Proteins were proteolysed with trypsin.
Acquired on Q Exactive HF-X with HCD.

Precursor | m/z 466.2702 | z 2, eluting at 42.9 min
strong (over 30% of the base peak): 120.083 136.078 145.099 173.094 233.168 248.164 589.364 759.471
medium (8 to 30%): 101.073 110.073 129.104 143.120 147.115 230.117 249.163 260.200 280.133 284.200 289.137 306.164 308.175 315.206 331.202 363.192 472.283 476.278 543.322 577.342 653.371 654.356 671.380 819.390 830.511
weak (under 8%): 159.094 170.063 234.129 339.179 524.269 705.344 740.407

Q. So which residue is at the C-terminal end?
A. Lysine, i.e. K.

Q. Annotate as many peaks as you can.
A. 101.073: immonium Q | 120.083: immonium F | 129.104: y1-H2O | 147.115: y1 | 233.168: a2 | 260.200: y2 | 472.283: y4 | 543.322: y5 | 653.371: y6-H2O | 654.356: y6-NH3 | 671.380: y6

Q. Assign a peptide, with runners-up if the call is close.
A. FIQAPDLK
Est. probability: 99%
Not ruled out: nothing close
Probably co-isolated: TAGILLDTK (2+), giving 173.094: b2 | 230.117: b3 | 248.164: y2 | 363.192: y3 | 476.278: y4 | 589.364: y5 | 759.471: y7 | 830.511: y8